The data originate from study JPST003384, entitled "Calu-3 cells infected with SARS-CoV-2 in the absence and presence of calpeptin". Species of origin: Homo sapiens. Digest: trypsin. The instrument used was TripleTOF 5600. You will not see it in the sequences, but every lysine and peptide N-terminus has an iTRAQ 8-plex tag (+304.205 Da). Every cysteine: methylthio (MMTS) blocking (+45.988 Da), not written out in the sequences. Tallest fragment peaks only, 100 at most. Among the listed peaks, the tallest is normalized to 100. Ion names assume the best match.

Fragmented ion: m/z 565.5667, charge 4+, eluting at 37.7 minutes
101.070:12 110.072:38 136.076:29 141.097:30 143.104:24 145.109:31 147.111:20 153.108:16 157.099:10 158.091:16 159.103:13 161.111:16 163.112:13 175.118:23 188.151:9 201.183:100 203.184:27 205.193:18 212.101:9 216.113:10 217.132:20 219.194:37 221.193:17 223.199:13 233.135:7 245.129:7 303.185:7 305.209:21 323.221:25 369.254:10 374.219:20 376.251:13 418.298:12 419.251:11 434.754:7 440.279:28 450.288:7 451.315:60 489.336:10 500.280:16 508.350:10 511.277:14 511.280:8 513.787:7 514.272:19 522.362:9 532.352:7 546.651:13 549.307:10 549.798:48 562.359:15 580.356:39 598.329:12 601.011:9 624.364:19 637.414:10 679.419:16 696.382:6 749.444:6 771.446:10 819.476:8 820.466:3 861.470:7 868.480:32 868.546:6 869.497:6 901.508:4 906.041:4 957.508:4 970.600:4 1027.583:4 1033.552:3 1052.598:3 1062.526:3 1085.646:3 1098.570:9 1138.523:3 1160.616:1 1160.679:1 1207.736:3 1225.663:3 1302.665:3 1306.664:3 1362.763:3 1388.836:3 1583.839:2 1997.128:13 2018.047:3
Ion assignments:
- y1+ +R, 175.118
- y3+ +AQ, 374.219
- y4+ +H, 511.277
- y5+ +L, 624.364
- y7+ +PF, 868.480
- b6++, 514.272
- b7+ +A, 1098.570
- b7++, 549.798
- b8++ +P, 598.329
- b10++ +PV, 696.382
- y1-NH3+, 158.091
- b3-H2O+, 637.414
- Q immonium, 101.070
- H immonium, 110.072
Best candidate: RPPENEAPPVPFLHAQR
Match probability: 0.90
Matched intensity: 22% | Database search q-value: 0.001 | Source protein: GPI-anchor transamidase component PIGT (PIGT, Q969N2) | Location: 340-356 | Organism: Homo sapiens | Order taken from the database: R1-E6, P9-V10, P11-F12, A15-Q16